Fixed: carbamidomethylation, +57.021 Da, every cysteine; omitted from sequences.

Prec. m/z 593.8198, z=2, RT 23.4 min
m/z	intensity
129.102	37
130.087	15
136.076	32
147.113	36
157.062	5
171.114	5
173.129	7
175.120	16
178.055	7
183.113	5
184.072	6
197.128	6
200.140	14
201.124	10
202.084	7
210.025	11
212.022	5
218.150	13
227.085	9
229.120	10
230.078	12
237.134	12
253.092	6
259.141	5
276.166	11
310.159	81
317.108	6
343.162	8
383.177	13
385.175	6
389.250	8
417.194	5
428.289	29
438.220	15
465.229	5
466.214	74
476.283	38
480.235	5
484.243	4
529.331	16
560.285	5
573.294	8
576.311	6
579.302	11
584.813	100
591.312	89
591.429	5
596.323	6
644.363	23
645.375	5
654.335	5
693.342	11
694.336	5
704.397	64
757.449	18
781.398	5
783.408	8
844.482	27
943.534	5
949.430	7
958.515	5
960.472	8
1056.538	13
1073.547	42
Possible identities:
  IN[Deamidated]NSLDTPIAK, probability 0.99
Mods: deamidation on N2
Formula: C51H87N13O19
Calculated monoisotopic mass: 1185.6241 Da
Precursor mass error: +0.8 ppm
Matched intensity: 37%
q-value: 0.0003
Precursor neutral mass: 1185.625 Da
What each peak is:
129.102: y_1-H2O
130.087: y_1-NH3
147.113: y_1
200.140: y_2-H2O
201.124: a_2
218.150: y_2
229.120: b_2
317.108: int(N[Deamidated]NS)
343.162: b_3
428.289: y_4
529.331: y_5
584.813: parent-H2O^2
644.363: y_6
757.449: y_7
844.482: y_8
958.515: y_9
1073.547: y_10

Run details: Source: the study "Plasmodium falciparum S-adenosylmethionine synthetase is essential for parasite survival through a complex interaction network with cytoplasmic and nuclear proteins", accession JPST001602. Conditions of this sample: organism: Plasmodium falciparum; strain: NF54; extract: streptavidin pull-down of biotinylated proteins; method: nanoLC-MS/MS Orbitrap Exploris 480 DDA positive mode. enzyme=trypsin. Fragmentation type: HCD.